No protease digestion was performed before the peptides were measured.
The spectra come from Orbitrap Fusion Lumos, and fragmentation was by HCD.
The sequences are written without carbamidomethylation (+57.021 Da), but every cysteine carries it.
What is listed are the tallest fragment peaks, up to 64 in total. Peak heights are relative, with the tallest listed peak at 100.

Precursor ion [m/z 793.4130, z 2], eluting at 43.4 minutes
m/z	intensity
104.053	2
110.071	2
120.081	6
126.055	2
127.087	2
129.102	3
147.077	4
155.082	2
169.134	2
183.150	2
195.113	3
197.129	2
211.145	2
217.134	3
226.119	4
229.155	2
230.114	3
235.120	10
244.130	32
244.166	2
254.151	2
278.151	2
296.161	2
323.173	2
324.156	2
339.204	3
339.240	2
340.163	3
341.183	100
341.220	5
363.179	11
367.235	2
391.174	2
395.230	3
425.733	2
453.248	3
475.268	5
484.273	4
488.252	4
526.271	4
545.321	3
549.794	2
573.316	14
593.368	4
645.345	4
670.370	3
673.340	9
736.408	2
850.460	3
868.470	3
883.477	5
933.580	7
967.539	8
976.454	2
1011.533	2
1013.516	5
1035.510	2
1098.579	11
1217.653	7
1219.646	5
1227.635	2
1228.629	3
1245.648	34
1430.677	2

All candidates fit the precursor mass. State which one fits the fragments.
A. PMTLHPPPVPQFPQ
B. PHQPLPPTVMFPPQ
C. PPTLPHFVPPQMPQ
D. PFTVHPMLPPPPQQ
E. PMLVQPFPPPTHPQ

It's B: PHQPLPPTVMFPPQ. How many b and y ions match? 2 for A, 15 for B, 4 for C, 1 for D and 2 for E.

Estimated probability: 99%
Assigned peaks:
- y3, 341.183
- b11, 1245.648
- y2, 244.130
- b5, 573.316
- b10, 1098.579
- b3, 363.179
- b2, 235.120
- int PPTVMF, 673.340
- b9, 967.539
- a11, 1217.653
- F immonium, 120.081
- y9, 1013.516
- b9-H2O²⁺, 475.268
- b9²⁺, 484.273
- y2-H2O, 226.119
- y1, 147.077
- int PPTVM, 526.271
- y4, 488.252
- int PPTV, 395.230
- int PP, 195.113
- int QPL, 339.204
- a5, 545.321
- b8, 868.470
- b11-NH3, 1228.629
- b8-H2O, 850.460
- b6, 670.370
- b10²⁺, 549.794
- b11-H2O, 1227.635
- y3-NH3, 324.156
- H immonium, 110.071
- int PL-CO, 183.150
- int PPT, 296.161
- int PL, 211.145
- M immonium, 104.053
- int PPT-H2O, 278.151
- y3-H2O, 323.173
- b8-H2O²⁺, 425.733